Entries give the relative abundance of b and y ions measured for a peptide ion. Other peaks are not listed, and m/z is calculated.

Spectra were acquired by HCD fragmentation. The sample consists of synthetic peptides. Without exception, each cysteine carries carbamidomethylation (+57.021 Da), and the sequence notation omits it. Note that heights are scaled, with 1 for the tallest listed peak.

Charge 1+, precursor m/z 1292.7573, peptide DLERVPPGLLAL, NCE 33
680.434;1.000 = y7
1177.730;0.487 = y11
514.262;0.421 = b4
613.330;0.301 = b5
935.604;0.276 = y9
1161.663;0.069 = b11
358.161;0.055 = b3
1064.646;0.051 = y10
583.381;0.042 = y6
229.118;0.034 = b2
977.541;0.028 = b9
1090.625;0.024 = b10
864.457;0.023 = b8
779.503;0.021 = y8

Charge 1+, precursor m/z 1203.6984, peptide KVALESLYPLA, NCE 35
904.514;1.000 = b8
741.451;0.835 = b7
300.192;0.487 = y3
628.366;0.412 = b6
541.334;0.380 = b5
412.292;0.242 = b4
463.255;0.222 = y4
299.208;0.191 = b3
1001.567;0.074 = b9
203.139;0.056 = y2
1114.651;0.054 = b10
228.171;0.052 = b2

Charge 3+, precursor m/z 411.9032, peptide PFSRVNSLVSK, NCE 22
568.825;1.000 = y10²⁺
495.291;0.567 = y9²⁺
451.248;0.103 = b8²⁺
234.145;0.097 = y2
147.113;0.065 = y1
901.489;0.053 = b8
245.128;0.051 = b2
500.782;0.050 = b9²⁺
394.706;0.046 = b7²⁺
544.298;0.039 = b10²⁺
333.213;0.029 = y3
533.329;0.025 = y5
788.405;0.023 = b7
351.190;0.020 = b6²⁺
244.634;0.008 = b4²⁺
294.169;0.007 = b5²⁺
446.297;0.007 = y4
647.372;0.007 = y6
1000.557;0.006 = b9
587.330;0.005 = b5
701.373;0.005 = b6
746.441;0.003 = y7
488.262;0.003 = b4
267.168;0.003 = y5²⁺

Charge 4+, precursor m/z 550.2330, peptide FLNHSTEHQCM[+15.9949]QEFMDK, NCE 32
540.249;1.000 = y4
262.140;0.764 = y2
627.770;0.615 = b10²⁺
393.180;0.496 = y3
147.113;0.428 = y1
669.291;0.358 = y5
701.287;0.322 = b11²⁺
547.754;0.243 = b9²⁺
765.317;0.203 = b12²⁺
418.849;0.172 = b10³⁺
261.160;0.142 = b2
829.838;0.122 = b13²⁺
646.591;0.102 = y15³⁺
966.443;0.091 = b8
843.831;0.088 = y13²⁺
684.285;0.087 = y16³⁺
829.384;0.078 = b7
797.350;0.076 = y6
602.584;0.059 = b14³⁺
512.262;0.049 = b4
270.628;0.040 = y4²⁺
608.576;0.039 = y14³⁺
1094.501;0.039 = b9
685.270;0.036 = y10²⁺